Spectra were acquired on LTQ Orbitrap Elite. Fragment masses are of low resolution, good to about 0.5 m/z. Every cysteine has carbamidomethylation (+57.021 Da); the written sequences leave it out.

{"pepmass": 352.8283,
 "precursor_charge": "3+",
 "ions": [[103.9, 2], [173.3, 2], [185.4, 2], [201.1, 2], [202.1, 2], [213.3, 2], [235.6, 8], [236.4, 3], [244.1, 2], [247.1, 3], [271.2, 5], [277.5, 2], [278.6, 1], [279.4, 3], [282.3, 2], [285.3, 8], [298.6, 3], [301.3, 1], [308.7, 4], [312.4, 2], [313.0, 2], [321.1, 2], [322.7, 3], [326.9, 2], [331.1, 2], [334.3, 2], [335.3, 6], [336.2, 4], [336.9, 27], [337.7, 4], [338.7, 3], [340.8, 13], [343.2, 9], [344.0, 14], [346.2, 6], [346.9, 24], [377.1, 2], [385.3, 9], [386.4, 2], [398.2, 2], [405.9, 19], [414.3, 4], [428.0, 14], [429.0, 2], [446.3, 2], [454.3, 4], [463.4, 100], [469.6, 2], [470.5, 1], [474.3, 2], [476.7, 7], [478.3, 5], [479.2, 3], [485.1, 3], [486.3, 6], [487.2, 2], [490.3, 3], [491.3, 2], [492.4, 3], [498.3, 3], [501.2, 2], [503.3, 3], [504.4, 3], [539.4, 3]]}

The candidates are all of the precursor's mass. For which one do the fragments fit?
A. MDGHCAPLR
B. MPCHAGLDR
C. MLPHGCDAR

A
Matched b and y ions stand at 8 for A, 5 for B and 3 for C.

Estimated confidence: highly likely, 95%
Fragment annotation: {"247.1": "b2", "308.7": "y5(2+)", "336.9": "b6(2+)", "346.9": "precursor-H2O(3+)", "385.3": "y3 or b7(2+)", "405.9": "y7(2+)", "463.4": "y8(2+)"}